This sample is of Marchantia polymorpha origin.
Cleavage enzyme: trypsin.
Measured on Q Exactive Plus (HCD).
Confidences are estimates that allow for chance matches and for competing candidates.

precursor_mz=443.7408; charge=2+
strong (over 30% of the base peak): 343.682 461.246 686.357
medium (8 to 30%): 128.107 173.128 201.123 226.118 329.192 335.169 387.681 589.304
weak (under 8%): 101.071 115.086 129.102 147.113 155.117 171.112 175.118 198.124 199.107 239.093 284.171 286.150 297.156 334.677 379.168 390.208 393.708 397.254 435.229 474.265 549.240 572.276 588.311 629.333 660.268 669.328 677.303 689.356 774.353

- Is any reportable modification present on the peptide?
  The answer is no.

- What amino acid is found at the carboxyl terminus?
  That is arginine (R).

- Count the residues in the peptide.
  Length: 8 residues.

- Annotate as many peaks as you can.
  175.118: y1 +R, 390.208: y3 +TN, 461.246: y4 +A, 589.304: y5 +Q, 686.357: y6 +P, 343.682: y6 2+, 201.123: b2 +VT, 572.276: y5-NH3, 286.150: y5-H2O 2+, 669.328: y6-NH3, 334.677: y6-H2O 2+, 335.169: y6-NH3 2+, 173.128: a2, 435.229: prec-NH3 2+, 171.112: TP-CO internal, 198.124: PQ-CO internal, 199.107: TP internal, 226.118: PQ internal, 297.156: PQA internal, 101.071: Imm-Q

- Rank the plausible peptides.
  1. VTPQATNR 0.99

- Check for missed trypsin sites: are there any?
  No site was missed.

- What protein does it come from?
  Chitin-binding type-1 domain-containing protein (Mp_4g01780, A0AAF6B5A4), residues 271 to 278 (shared; other genes: 1).

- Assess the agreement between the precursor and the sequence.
  The theoretical m/z is 443.7407, which gives an error of +0.2 ppm.

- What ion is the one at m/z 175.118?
  m/z 175.118: y1, the last residue (R), charge 1+.